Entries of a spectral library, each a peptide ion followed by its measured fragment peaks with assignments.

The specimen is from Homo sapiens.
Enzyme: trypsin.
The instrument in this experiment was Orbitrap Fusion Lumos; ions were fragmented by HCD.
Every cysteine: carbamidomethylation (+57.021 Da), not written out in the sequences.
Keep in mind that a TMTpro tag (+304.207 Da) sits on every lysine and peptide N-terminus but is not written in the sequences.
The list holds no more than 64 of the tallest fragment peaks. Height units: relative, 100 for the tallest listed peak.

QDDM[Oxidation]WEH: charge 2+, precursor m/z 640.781
110.071 33 imm(H)
156.077 100 y1
159.092 31 imm(W)
178.405 7
178.411 8
221.103 4
230.170 6
233.180 2
249.098 12
267.109 24 y2-H2O
285.119 13 y2
305.215 3 cleaved tag
332.168 2
362.236 6
405.685 3
433.274 11 b1
452.728 4
454.173 2
460.254 5
466.725 3
471.199 6 y3
508.342 2
537.245 3
548.301 14 b2
554.236 5 y4-CH4SO
599.777 4
608.782 29 prec-CH4SO++
608.863 3
618.234 3 y4
631.776 2 prec-H2O++
635.333 4 a3
663.328 46 b3
669.263 3 y5-CH4SO
718.369 2
733.261 2 y5
746.365 28 b4-CH4SO
763.388 2
810.363 32 b4
822.447 5
904.447 13
919.499 13
932.439 19 b5-CH4SO
968.445 8 a5
976.521 3
996.437 10 b5
1033.491 8
1038.401 2
1051.565 3
1055.419 5
1056.419 5
1059.428 4
1060.431 4
1061.485 29 b6-CH4SO
1062.427 2
1097.488 4 a6
1118.601 3
1119.417 2
1119.594 9
1120.417 2
1120.591 12
1123.602 7
1124.605 8
1125.483 11 b6
1125.609 11
Match confidence: high

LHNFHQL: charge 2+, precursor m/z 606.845
110.071 88 imm(H)
155.093 10
156.077 6
175.119 15
178.408 52
197.128 8
230.170 8
242.150 34 y2-H2O
243.134 27 y2-NH3
249.098 8
257.140 11 int. FH-CO
260.161 11 y2
266.125 27 int. HQ
278.183 23
284.135 6
285.135 12 int. FH
305.214 9 cleaved tag
335.204 74
362.182 14
368.169 6
381.167 6
390.304 10 a1
394.741 33
397.219 30 y3
399.178 9 int. HNF
403.230 8
408.738 33 b4++
413.193 6 int. FHQ
418.299 40 b1
451.320 27
454.265 7
454.757 37
463.270 80
477.268 43 b5++
485.781 36
527.299 10
527.363 10 a2
541.297 35 b6++
541.792 15
550.302 14
550.389 7
555.358 36 b2
574.317 5
574.819 74
598.332 15 prec-NH3++
641.406 12 a3
658.331 6 y5
664.433 6
669.401 76 b3
753.341 22
788.474 41 a4
795.390 9 y6
816.469 100 b4
866.425 11
925.532 10 a5
953.525 14 b5
986.494 6
987.494 14
991.504 6
992.508 9
993.511 12
1051.544 12
1055.554 6
1057.563 6
Match confidence: high

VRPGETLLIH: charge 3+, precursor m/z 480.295
110.071 37 imm(H)
156.077 100 y1
178.405 3
178.412 3
251.150 3 y2-H2O
269.161 9 y2
280.696 2 b2++
284.124 1 int. PGE
382.245 1 y3
404.283 2 b1
422.255 3 b5++
450.766 2
458.781 4
463.773 2 b6-H2O++
464.268 1 b6-NH3++
472.779 14 b6++
493.310 2
507.307 5
515.323 23
520.315 2 b7-H2O++
528.827 5
529.321 40 b7++
543.358 4 b2-NH3
560.384 1 b2
571.865 20
585.369 3
585.863 46 b8++
628.407 4
642.405 6 b9++
869.503 1
897.498 1
901.513 1
902.516 2
927.522 2 b6-NH3
944.549 3 b6
981.586 2
982.586 3
985.599 2
986.601 2
987.603 4
1009.583 3
1010.582 4
1013.596 3
1014.597 4
1015.599 5
1029.637 6 a7
1057.632 14 b7
1094.671 3
1095.669 4
1098.680 3
1099.683 3
1100.687 5
1122.666 1
1123.665 3
1126.677 2
1127.679 2
1128.682 3
1142.721 13 a8
1170.716 13 b8
Match confidence: high

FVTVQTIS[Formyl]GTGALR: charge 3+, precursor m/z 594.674
173.128 6 int. VT-CO
175.118 14 y1
178.409 76
184.107 3
185.091 3
187.143 13 int. TI-CO
194.092 4
195.076 3
201.123 3 int. VT
212.102 15 int. QT-H2O
215.139 3 int. TI
228.134 5 int. VQ
230.113 4 int. QT
271.176 7 y2-NH3
272.171 3
280.165 6
288.203 3 y2
311.170 3
317.697 15
326.702 3
353.235 3
356.156 3
367.232 12
384.151 5
416.261 9 y4
424.287 5 a1
452.283 33 b1
481.784 6
490.790 7
498.267 4
507.271 7 y10-H2O++
517.309 6 y5
523.356 4 a2
550.348 3
551.351 45 b2
574.330 21 y6
608.373 8
624.404 3 a3
633.387 3
634.388 57 b3-H2O
643.352 9
651.398 4
652.399 90 b3
671.347 11 y7-H2O
689.357 100 y7
707.440 3
723.472 5 a4
733.456 16 b4-H2O
751.467 44 b4
756.436 17
802.441 30 y8
857.483 10
859.464 3
879.526 14 b5
885.478 3 y9-H2O
903.489 41 y9
962.563 12 b6-H2O
968.515 4
980.575 5 b6
985.545 4
996.511 6
1013.536 8 y10-H2O
1014.523 11 y10-NH3
1031.547 21 y10
Match confidence: fairly high